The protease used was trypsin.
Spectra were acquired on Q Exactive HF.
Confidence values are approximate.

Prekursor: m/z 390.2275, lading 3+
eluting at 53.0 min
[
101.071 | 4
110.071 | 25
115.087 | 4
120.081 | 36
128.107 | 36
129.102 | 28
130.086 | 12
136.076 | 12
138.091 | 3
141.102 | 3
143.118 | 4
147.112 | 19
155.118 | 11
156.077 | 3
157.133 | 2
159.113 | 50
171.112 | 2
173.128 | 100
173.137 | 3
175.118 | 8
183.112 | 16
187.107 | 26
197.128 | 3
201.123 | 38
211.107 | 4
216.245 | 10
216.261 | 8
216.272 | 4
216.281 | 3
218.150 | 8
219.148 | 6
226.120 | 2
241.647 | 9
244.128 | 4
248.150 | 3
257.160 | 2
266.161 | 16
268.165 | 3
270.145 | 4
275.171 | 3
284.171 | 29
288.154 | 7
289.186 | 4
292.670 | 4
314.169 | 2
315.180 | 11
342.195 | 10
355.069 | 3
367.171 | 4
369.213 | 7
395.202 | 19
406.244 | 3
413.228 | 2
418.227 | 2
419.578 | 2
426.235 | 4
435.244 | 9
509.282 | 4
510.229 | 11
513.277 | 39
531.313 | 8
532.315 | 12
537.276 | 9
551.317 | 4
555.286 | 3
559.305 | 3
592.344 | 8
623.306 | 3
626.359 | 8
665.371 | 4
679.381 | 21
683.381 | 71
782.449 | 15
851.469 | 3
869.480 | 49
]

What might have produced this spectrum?
VTVSVGLTQHK (prob. 99%)

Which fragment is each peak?
101.07 Imm-Q, 110.07 Imm-H, 129.10 y1-H2O, 130.09 y1-NH3, 143.12 int GL-CO, 147.11 y1, 159.11 int VS-CO, 171.11 int GL, 173.13 a2, 183.11 b2-H2O, 187.11 int VS, 201.12 b2, 226.12 int SVG-H2O, 244.13 int SVG, 266.16 y2-H2O, 270.15 int TVS-H2O, 284.17 y2, 288.15 int TVS, 342.20 y6++, 367.17 int TQH, 369.21 b4-H2O, 395.20 y3-NH3, 426.24 y8-H2O++, 435.24 y8++, 513.28 y4, 626.36 y5, 665.37 y6-H2O, 683.38 y6, 782.45 y7, 851.47 y8-H2O, 869.48 y8

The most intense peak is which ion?
mz=173.128; ion=a2; description=the first 2 residues (VT), charge 1+, minus CO

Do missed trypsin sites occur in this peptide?
Missed sites: 0.

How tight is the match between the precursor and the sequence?
Calculated m/z 390.2277 implies an error of -0.4 ppm.

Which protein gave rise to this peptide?
diguanylate cyclase (NAMH_0895, B9L9J0, Nautilia profundicola), residues 253 to 263.